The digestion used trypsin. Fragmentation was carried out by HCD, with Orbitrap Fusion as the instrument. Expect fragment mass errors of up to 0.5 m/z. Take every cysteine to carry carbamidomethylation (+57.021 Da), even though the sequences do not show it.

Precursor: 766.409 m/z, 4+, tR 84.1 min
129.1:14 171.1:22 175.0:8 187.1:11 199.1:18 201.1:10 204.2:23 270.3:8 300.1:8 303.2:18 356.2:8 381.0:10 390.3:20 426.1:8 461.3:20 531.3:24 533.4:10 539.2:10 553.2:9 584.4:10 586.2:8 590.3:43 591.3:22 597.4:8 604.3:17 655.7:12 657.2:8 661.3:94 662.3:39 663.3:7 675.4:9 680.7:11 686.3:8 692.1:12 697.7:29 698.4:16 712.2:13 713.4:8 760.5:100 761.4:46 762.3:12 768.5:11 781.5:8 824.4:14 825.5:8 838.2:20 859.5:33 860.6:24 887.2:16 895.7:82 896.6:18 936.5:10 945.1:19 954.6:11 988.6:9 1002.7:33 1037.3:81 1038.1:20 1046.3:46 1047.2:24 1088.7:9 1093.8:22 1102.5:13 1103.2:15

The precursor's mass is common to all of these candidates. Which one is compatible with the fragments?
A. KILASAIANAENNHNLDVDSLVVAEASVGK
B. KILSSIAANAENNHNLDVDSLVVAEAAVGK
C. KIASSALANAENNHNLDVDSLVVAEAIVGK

A
b and y ions with a match: 23 for A, 8 for B and 8 for C.

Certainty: almost certain
Peak assignments: 129.1 (y1-18), 187.1 (y2-17), 204.2 (y2), 303.2 (y3), 390.3 (y4), 461.3 (y5), 584.4 (b6), 590.3 (y6), 591.3 (y6+i), 597.4 (b17^3), 661.3 (y7), 662.3 (y7+i), 760.5 (y8), 761.4 (y8+i), 768.5 (b8), 781.5 (b15^2), 838.2 (b16^2), 859.5 (y9), 895.7 (b17^2), 945.1 (b18^2), 954.6 (y10-18), 1002.7 (b19^2), 1037.3 (b20-18^2), 1046.3 (b20^2), 1093.8 (b21-18^2), 1102.5 (b21^2)